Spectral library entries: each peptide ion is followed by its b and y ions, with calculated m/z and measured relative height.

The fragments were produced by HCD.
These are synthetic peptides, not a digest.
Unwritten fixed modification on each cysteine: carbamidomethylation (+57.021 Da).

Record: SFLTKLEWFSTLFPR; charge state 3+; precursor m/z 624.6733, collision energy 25
175.119(5) "y1"
235.108(40) "b2"
266.666(1) "y4 2+"
272.172(16) "y2"
317.190(5) "y5 2+"
348.192(8) "b3"
360.706(5) "y6 2+"
419.240(59) "y3"
434.240(3) "y7 2+"
449.239(7) "b4"
503.274(7) "b8 2+"
527.279(1) "y8 2+"
532.324(41) "y4"
576.808(17) "b9 2+"
620.324(6) "b10 2+"
633.372(40) "y5"
648.343(2) "y10 2+"
690.419(4) "b6"
712.390(8) "y11 2+"
720.404(82) "y6"
727.390(1) "b12 2+"
762.914(35) "y12 2+"
819.461(100) "b7"
867.472(17) "y7"
1005.540(39) "b8"
1053.552(7) "y8"
1152.609(12) "b9"
1182.594(2) "y9"
1239.641(2) "b10"
1295.678(2) "y10"
1340.688(1) "b11"

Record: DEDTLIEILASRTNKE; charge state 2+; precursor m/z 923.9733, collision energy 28
245.077(15) "b2"
276.155(14) "y2"
360.104(18) "b3"
390.198(7) "y3"
461.151(70) "b4"
491.246(8) "y4"
574.235(71) "b5"
580.817(5) "y10 2+"
637.359(16) "y11 2+"
647.347(13) "y5"
687.320(38) "b6"
693.901(12) "y12 2+"
734.379(41) "y6"
744.425(24) "y13 2+"
801.938(16) "y14 2+"
805.416(78) "y7"
816.362(39) "b7"
850.447(3) "b15 2+"
866.460(15) "y15 2+"
918.500(89) "y8"
929.446(25) "b8"
1031.584(50) "y9"
1042.530(7) "b9"
1113.567(4) "b10"
1160.627(100) "y10"
1273.711(53) "y11"
1356.701(6) "b12"
1386.795(10) "y12"
1457.748(2) "b13"
1487.843(2) "y13"
1571.791(5) "b14"

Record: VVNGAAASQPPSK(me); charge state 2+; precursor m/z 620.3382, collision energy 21
199.144(17) "b2"
313.187(14) "b3"
345.213(4) "y3"
370.208(6) "b4"
441.246(30) "b5"
442.266(100) "y4"
512.283(32) "b6"
521.270(59) "y11 2+"
570.325(16) "y5"
570.804(5) "y12 2+"
583.320(25) "b7"
657.357(47) "y6"
670.352(6) "b8"
728.394(65) "y7"
798.410(46) "b9"
799.431(91) "y8"
870.468(18) "y9"
927.489(25) "y10"
1041.532(36) "y11"

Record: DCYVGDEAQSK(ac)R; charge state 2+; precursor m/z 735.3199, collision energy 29
175.119(4) "y1"
276.065(46) "b2"
345.224(2) "y2"
432.257(10) "y3"
439.128(33) "b3"
516.259(1) "y9 2+"
538.197(5) "b4"
560.315(7) "y4"
595.218(1) "b5"
597.791(2) "y10 2+"
631.352(12) "y5"
760.395(15) "y6"
875.422(11) "y7"
932.443(100) "y8"
1031.512(38) "y9"
1194.575(18) "y10"

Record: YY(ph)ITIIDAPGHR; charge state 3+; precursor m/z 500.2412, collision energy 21
175.119(4) "y1"
233.630(58) "y4 2+"
269.148(37) "y5 2+"
312.178(2) "y2"
326.662(16) "y6 2+"
369.199(12) "y3"
383.204(16) "y7 2+"
407.100(7) "b2"
466.252(100) "y4"
520.184(8) "b3"
537.289(17) "y5"
546.812(7) "y10 2+"
621.232(24) "b4"
652.316(60) "y6"
668.326(2) "y11 2+"
734.316(58) "b5"
765.400(9) "y7"
847.400(8) "b6"
962.427(34) "b7"
1033.464(3) "b8"